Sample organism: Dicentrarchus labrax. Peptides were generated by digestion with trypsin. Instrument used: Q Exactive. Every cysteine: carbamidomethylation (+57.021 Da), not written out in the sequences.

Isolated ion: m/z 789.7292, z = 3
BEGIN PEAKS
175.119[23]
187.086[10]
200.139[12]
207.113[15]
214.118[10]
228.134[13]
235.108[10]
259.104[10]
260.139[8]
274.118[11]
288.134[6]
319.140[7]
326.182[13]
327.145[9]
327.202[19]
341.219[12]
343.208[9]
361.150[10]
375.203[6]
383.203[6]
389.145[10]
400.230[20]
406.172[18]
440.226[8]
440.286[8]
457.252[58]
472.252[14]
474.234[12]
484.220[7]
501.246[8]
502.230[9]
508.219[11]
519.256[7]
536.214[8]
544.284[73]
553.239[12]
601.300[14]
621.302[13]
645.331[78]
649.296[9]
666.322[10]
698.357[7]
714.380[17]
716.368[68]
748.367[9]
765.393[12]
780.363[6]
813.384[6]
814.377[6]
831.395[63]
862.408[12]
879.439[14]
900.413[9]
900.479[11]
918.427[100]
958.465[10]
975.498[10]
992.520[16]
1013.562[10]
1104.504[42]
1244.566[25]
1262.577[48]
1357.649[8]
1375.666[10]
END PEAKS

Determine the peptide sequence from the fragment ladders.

Charge 3+ and m/z 789.7292 put the neutral mass of the precursor at 2366.166 Da.

Beginning at water plus a proton (19.018), read the y ions from the C-terminus:
y1 175.119: +156.101 = R
y3 343.208: +168.089 = a gap that may be A + P (this step gives no order)
y4 400.230: +57.022 = G
y5 457.252: +57.022 = G
y6 544.284: +87.032 = S
y7 645.331: +101.047 = T
y8 716.368: +71.037 = A
y9 831.395: +115.027 = D
y10 918.427: +87.032 = S
y11 1104.504: +186.077 = W
y13 1262.577: +158.073 = a gap that may be A + S, or G + T (this step gives no order)
y14 1375.666: +113.089 = L/I
MH+ - last y ion: 991.51 = a gap of unknown composition

b ions: N-terminus first, starting mass one proton (1.007):
b2 235.108: +234.101 = a gap that may be A + Y, or F + S, or H + P (this step gives no order)
b4 406.172: +171.064 = a gap that may be G + N (this step gives no order)
b5 553.239: +147.067 = F
b6 666.322: +113.083 = L/I
b7 765.393: +99.071 = V
b8 879.439: +114.046 = N
b9 992.520: +113.081 = L/I

Sequence with mass gaps: <gap 234.101><gap 171.064>FLVNLL<gap 158.073>WSDATSGG<gap 168.089>R. L is written for L/I.

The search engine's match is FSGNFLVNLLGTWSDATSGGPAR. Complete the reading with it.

FS weighs 234.100, for the gap of 234.101.
GN weighs 171.064, for the gap of 171.064.
GT weighs 158.069, for the gap of 158.073.
PA weighs 168.090, for the gap of 168.089.
Peptide mass: 2366.166 Da (calculated).

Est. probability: 99%
Assigned peaks:
* 175.12 = y1
* 343.21 = y3
* 400.23 = y4
* 457.25 = y5
* 544.28 = y6
* 645.33 = y7
* 716.37 = y8
* 831.40 = y9
* 918.43 = y10
* 1104.50 = y11
* 1262.58 = y13
* 1375.67 = y14
* 235.11 = b2
* 406.17 = b4
* 553.24 = b5
* 666.32 = b6
* 765.39 = b7
* 879.44 = b8
* 992.52 = b9
* 326.18 = y3-NH3
* 383.20 = y4-NH3
* 440.23 = y5-NH3
* 698.36 = y8-H2O
* 813.38 = y9-H2O
* 900.41 = y10-H2O
* 1244.57 = y13-H2O
* 1357.65 = y14-H2O
* 274.12 = b3-H2O
* 389.15 = b4-NH3
* 536.21 = b5-NH3
* 649.30 = b6-NH3
* 748.37 = b7-NH3
* 862.41 = b8-NH3
* 975.50 = b9-NH3
* 207.11 = a2
* 200.14 = NL-CO internal
* 214.12 = VN internal
* 228.13 = NL internal
* 259.10 = SGN internal
* 260.14 = TW-CO internal
* 288.13 = TW internal
* 319.14 = GNF internal
* 327.20 = LVN internal
* 341.22 = NLL internal
* 375.20 = NFL internal
* 440.29 = LVNL internal